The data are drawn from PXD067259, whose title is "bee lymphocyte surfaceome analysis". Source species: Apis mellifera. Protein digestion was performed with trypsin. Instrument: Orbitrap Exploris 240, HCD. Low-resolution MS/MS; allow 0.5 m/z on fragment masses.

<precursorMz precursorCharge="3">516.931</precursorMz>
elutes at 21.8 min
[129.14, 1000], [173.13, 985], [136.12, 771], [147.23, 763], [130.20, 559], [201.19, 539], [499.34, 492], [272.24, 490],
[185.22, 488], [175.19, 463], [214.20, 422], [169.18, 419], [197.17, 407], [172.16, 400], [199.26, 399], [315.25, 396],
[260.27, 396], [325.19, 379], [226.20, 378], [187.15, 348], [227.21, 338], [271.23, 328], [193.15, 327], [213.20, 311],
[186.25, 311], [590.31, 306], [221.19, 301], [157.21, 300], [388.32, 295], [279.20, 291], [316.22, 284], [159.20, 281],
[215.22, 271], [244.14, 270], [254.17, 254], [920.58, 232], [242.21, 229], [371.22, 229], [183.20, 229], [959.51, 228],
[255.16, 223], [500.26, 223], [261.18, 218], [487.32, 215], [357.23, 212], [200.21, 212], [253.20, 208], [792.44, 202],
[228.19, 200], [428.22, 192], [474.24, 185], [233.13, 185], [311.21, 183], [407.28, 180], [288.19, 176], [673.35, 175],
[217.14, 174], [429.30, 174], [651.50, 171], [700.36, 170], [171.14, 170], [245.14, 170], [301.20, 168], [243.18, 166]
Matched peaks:
129.14 y1-H2O
136.12 imm Y
147.23 y1
214.20 b2
242.21 y2-H2O
253.20 b3-H2O
254.17 b3-NH3
260.27 y2
271.23 b3
371.22 y3-NH3
388.32 y3
487.32 y4
590.31 b6 or y10^2
959.51 y8
Top candidate: VNGVGYGDHYVQIK
Confidence: confident, 99%
Formula: C70H105N19O21 | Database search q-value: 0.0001 | Order not shown by the fragments: V1-N2, V4-Y6, G7-Y10